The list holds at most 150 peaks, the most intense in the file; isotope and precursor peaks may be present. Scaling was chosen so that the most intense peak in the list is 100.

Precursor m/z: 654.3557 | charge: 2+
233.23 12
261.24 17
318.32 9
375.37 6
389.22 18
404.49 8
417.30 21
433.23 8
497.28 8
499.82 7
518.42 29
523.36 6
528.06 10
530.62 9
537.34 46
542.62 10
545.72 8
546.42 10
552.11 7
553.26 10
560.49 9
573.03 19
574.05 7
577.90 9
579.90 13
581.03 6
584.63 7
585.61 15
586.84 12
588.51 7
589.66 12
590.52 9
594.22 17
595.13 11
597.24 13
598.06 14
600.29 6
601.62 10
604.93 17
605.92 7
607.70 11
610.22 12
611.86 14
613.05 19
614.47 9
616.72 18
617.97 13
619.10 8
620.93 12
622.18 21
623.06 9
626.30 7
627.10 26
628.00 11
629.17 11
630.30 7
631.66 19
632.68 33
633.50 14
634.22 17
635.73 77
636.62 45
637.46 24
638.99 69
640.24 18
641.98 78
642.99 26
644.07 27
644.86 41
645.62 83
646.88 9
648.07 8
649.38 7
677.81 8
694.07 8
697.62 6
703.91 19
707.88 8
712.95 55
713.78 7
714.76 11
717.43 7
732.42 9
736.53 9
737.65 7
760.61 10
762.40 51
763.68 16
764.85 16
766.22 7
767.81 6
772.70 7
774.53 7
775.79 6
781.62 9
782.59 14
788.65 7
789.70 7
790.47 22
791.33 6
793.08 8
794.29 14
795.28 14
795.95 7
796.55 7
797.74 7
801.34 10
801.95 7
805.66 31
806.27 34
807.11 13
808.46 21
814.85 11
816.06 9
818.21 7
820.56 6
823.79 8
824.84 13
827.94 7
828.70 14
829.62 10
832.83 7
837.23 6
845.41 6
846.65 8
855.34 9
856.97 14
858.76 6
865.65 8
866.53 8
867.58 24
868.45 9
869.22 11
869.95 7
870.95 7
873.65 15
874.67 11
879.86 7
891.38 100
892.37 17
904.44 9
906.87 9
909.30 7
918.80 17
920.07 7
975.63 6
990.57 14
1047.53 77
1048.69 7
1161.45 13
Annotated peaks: 233.23 [a2], 261.24 [b2], 318.32 [b3], 417.30 [b4], 546.42 [b5], 645.62 [parent-H2O++], 649.38 [y6], 762.40 [y7], 790.47 [b7], 791.33 [b7 isotope], 891.38 [y8], 892.37 [y8 isotope], 904.44 [b8], 990.57 [y9], 1047.53 [y10], 1048.69 [y10 isotope]
Sequences that fit:
1. IFGVELMNSGLK [98%]
Mods: none
Matched intensity: 20%
Bond coverage: 7 of 11

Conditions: Organisms in this study: Bathymodiolus thermophilus and Bathymodiolus azoricus. The sample: material: gill tissue. Digestion: trypsin. The fragment scans are low resolution (about ±0.5 m/z).